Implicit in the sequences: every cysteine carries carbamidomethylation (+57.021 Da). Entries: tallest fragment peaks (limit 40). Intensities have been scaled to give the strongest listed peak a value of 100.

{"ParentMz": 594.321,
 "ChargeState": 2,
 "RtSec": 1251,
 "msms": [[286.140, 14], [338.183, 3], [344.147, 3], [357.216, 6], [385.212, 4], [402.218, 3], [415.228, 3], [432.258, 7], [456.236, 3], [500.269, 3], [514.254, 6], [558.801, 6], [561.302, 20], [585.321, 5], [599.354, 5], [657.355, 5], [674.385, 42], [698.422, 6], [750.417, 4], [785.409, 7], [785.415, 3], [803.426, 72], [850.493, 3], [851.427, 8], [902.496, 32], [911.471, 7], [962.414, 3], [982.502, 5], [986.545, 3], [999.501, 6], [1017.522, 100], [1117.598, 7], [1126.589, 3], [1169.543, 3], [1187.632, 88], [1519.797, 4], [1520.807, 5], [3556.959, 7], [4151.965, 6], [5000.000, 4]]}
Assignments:
m/z 432.26: y(3)
m/z 561.30: y(4)
m/z 674.39: y(5)
m/z 803.43: y(6)
m/z 402.22: y(6)^2
m/z 902.50: y(7)
m/z 1017.52: y(8)
m/z 558.80: y(9)^2
m/z 286.14: b(3)
m/z 385.21: b(4)
m/z 514.25: b(5)
m/z 415.23: y(3)-NH3
m/z 657.36: y(5)-NH3
m/z 785.42: y(6)-H2O
m/z 999.50: y(8)-H2O
m/z 500.27: y(8)-H2O^2
m/z 357.22: a(4)
m/z 585.32: p-H2O^2
m/z 1187.63: p
m/z 344.15: internal-DVE
Rank 1: AVDVELEKER
Conf.: 99%
Not ruled out: none in contention
Elemental formula: C50H86N14O19; Calculated mass: 1186.6194 Da; Explained intensity: 82%; Cleavages seen: 7 of 9; Neutral mass: 1186.627 Da

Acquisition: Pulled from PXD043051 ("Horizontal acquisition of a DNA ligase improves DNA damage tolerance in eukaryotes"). Taxon: Adineta vaga. Sample conditions: material: whole animal soluble protein extract. Digest: trypsin. What were the spectra measured on? timsTOF Pro.